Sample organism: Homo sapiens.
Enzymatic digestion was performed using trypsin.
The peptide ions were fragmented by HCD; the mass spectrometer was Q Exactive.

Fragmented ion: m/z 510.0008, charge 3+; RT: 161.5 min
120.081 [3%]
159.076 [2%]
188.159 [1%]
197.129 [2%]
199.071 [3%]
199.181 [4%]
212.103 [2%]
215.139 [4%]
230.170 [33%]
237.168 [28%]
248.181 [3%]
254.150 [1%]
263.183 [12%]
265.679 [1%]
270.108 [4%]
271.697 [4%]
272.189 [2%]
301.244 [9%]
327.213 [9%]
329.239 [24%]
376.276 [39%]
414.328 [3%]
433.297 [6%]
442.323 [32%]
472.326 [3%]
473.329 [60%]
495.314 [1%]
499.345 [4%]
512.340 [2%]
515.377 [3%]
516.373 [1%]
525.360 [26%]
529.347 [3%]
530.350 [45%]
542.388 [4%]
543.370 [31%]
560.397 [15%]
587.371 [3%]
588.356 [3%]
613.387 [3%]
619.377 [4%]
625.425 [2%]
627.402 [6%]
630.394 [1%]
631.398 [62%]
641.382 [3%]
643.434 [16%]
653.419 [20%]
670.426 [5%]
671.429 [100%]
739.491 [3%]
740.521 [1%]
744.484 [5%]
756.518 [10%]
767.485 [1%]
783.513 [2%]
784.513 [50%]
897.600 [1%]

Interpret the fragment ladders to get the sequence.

From precursor m/z 510.0008 and charge 3+, the neutral mass comes to 1526.981 Da.

Here is the y series, read from the C-terminus and starting from water plus a proton (19.018):
y1 376.276: +357.258 = K(+229.16)
y2 473.329: +97.053 = P
y3 530.350: +57.021 = G
y4 631.398: +101.048 = T
y5 744.484: +113.086 = L/I
MH+ exceeds the last y ion by 783.50, corresponding to an unresolved gap

b ions in order from the N-terminus, measured from a proton (1.007):
b1 329.239: +328.232 = V with the terminal +229.16
b2 442.323: +113.084 = L/I
b3 543.370: +101.047 = T
b4 671.429: +128.059 = Q
b5 784.513: +113.084 = L/I
b6 897.600: +113.087 = L/I

The matched peptide is (tmt)-VLTQLITGPK(tmt), calculated mass 1526.980 Da. The ladders do not distinguish L from I.

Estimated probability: 99%
Fragment annotation: 159.08 is int TG; 197.13 is int LT-H2O; 215.14 is int LT; 230.17 is intact tag; 237.17 is y2^2; 265.68 is y3^2; 301.24 is a1; 329.24 is b1; 376.28 is y1; 414.33 is a2; 442.32 is b2; 473.33 is y2; 512.34 is y3-H2O; 515.38 is a3; 525.36 is b3-H2O; 530.35 is y3; 543.37 is b3; 613.39 is y4-H2O; 631.40 is y4; 643.43 is a4; 653.42 is b4-H2O; 671.43 is b4; 744.48 is y5; 756.52 is a5; 767.49 is b5-NH3; 784.51 is b5; 897.60 is b6